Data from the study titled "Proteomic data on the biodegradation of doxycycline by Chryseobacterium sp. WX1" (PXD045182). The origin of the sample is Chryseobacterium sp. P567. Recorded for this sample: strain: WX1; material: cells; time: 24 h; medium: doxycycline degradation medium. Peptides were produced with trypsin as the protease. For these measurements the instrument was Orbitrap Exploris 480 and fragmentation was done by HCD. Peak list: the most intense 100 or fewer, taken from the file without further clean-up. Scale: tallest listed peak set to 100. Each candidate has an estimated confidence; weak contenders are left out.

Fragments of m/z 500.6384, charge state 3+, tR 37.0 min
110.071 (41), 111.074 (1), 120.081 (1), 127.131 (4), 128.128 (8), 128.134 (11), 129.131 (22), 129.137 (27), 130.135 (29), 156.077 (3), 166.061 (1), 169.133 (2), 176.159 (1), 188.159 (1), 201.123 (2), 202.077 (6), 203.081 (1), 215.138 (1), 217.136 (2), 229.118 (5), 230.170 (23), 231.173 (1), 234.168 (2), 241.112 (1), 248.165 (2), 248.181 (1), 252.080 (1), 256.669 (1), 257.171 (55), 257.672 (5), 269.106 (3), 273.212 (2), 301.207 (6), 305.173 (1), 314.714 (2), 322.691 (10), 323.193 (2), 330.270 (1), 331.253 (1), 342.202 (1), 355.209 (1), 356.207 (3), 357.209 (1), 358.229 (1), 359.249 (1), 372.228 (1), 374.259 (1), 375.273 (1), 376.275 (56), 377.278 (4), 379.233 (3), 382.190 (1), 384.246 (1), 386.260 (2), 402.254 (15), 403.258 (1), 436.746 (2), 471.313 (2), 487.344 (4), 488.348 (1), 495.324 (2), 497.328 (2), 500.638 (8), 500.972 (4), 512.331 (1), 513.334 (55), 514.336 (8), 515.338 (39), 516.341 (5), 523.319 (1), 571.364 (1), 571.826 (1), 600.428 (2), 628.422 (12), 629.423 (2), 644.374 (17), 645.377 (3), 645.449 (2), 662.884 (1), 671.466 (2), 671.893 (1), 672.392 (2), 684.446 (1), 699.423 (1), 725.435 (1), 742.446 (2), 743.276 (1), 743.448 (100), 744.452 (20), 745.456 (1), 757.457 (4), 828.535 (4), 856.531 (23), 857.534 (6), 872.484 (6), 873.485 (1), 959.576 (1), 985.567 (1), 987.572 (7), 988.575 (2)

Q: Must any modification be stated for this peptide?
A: Yes. Modification list: a TMT 6/10/11-plex tag on the N-terminus and a TMT 6/10/11-plex tag on K9.

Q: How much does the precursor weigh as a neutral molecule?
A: Mass (neutral) 1498.893 Da, computed as (m/z − 1.00728) × 3.

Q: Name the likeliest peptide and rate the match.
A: [+229.1629]-ATLIDLMHK[+229.1629]
Estimated confidence: 0.99
Other possibilities: -

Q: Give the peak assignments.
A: 743.448 [b5] | 376.275 [y1] | 513.334 [y2] | 257.171 [y2^2+] | 110.071 [imm. H] | 515.338 [b3] | 130.135 [tag reporter] | 129.137 [tag reporter] | 230.170 [whole tag] | 856.531 [b6] | 129.131 [tag reporter] | 744.452 [b5 13C] | 644.374 [y3] | 402.254 [b2] | 628.422 [b4] | 128.134 [tag reporter] | 322.691 [y3^2+] | 514.336 [y2 13C] | 128.128 [tag reporter] | 500.638 [p^3+] | 987.572 [b7] | 857.534 [b6 13C] | 301.207 [b1] | 872.484 [y5] | 257.672 [y2^2+ 13C] | 516.341 [b3 13C] | 229.118 [int. ID] | 487.344 [a3] | 127.131 [tag reporter] | 500.972 [p^3+ 13C] | 377.278 [y1 13C] | 828.535 [a6] | 757.457 [y4] | 379.233 [y4^2+] | 269.106 [int. MH] | 645.377 [y3 13C] | 201.123 [int. ID-28] | 497.328 [b3-18] | 600.428 [a4] | 273.212 [a1] | 988.575 [b7 13C] | 323.193 [y3^2+ 13C] | 495.324 [y2-18] | 629.423 [b4 13C] | 436.746 [y5^2+] | 374.259 [a2] | 959.576 [a7] | 985.567 [y6] | 403.258 [b2 13C] | 873.485 [y5 13C] | 725.435 [b5-18] | 241.112 [int. MH-28] | 359.249 [y1-17] | 384.246 [b2-18] | 342.202 [int. LID] | 215.138 [int. TL] | 231.173 [whole tag 13C] | 745.456 [b5 13C2] | 111.074 [imm. H 13C] | 382.190 [int. LMH] | 488.348 [a3 13C]

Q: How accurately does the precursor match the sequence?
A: From the calculated m/z, 500.6388, an error of -0.9 ppm follows.

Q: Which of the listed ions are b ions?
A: b1, b2, b3, b4, b5, b6 and b7.